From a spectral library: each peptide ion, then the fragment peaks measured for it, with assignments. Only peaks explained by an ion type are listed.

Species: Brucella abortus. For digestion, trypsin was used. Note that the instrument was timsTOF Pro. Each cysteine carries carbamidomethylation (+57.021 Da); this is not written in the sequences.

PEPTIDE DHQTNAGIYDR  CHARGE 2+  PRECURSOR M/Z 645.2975
253.093 12 (b2+) | 381.153 13 (b3+) | 435.196 1 (y3-H2O+) | 436.181 1 (y3-NH3+) | 453.207 9 (y3+)
464.188 4 (b4-H2O+) | 482.200 4 (b4+) | 510.252 2 (y9-H2O++) | 519.249 2 (y9++) | 623.315 8 (y5+)
636.289 26 (precursor-H2O++) | 667.277 5 (b6+) | 694.351 3 (y6+) | 808.396 9 (y7+) | 909.442 12 (y8+)
1019.477 6 (y9-H2O+) | 1037.500 25 (y9+) | 1115.476 1 (b10+) | 1174.554 10 (y10+) | 1289.588 100 (precursor+)
Estimated probability: 0.99